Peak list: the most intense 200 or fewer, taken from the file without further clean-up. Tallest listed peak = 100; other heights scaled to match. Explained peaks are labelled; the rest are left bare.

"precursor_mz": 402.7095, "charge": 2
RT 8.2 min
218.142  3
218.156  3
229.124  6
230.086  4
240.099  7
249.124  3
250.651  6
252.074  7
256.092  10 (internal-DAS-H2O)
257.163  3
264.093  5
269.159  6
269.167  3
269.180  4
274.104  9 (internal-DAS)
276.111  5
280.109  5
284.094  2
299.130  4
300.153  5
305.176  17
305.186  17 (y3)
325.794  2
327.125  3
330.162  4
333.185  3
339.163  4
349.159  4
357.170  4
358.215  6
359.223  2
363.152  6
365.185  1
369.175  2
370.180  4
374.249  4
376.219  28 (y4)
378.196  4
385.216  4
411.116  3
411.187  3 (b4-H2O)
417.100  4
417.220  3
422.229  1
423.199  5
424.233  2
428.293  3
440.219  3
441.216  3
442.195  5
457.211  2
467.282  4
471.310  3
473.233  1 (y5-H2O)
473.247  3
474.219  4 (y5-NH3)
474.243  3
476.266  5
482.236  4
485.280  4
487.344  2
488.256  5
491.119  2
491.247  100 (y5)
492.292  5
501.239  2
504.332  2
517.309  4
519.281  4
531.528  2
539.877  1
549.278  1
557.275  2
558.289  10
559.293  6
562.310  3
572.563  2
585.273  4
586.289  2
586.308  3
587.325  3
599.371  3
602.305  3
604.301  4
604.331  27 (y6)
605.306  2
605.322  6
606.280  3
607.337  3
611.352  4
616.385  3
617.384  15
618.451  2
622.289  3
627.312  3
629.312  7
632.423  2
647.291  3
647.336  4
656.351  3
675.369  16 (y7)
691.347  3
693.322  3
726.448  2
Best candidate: EAIDASAK
Match confidence: 99%
Precursor error: +2.4 ppm; Intensity explained: 37%; Species: Brucella abortus

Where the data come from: organism=Brucella abortus. Conditions of this sample: material: cell lysate; extract: Strep-tag affinity pull-down of MpcA (MagStrep XT beads). Proteolysis: trypsin. Measurements were performed with timsTOF Pro as the instrument.